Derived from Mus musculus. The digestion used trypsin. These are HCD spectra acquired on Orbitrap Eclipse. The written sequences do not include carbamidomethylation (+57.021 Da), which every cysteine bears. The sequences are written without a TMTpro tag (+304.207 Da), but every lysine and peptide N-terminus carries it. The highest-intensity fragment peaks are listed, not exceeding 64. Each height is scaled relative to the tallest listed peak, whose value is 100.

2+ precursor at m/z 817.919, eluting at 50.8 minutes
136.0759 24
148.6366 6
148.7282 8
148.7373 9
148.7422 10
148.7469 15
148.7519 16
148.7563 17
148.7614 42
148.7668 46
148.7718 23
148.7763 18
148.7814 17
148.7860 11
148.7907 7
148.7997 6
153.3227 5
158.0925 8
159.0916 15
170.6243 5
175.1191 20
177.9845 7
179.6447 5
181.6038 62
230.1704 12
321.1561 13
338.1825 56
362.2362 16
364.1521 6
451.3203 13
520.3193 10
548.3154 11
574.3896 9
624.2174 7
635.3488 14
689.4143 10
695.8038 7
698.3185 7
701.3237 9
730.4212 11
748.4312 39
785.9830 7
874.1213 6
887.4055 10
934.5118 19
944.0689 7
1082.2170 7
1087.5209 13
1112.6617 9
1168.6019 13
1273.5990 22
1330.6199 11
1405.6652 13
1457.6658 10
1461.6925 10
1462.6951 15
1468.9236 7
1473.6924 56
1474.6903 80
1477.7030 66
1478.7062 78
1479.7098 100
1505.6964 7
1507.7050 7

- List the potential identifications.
  1) GWSLWYAEYR (confidence 99%)

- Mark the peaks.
  338.1825: y2
748.4312: b4
136.0759: imm(Y)
1273.5990: y9
175.1191: y1
934.5118: b5
362.2362: b1
159.0916: imm(W)
635.3488: b3
321.1561: y2-NH3
1087.5209: y8
1168.6019: b7
730.4212: b4-H2O
548.3154: b2
520.3193: a2
887.4055: y6
701.3237: y5
158.0925: y1-NH3
364.1521: int(YAE)

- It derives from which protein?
  Elongation factor 1-gamma (Eef1g, Q9D8N0), residues 318 to 327.

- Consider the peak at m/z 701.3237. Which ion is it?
  The peak at m/z 701.3237 belongs to y5, i.e. the last 5 residues (YAEYR), charge 1+.

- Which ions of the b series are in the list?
  b1, b2, b3, b4, b5 and b7.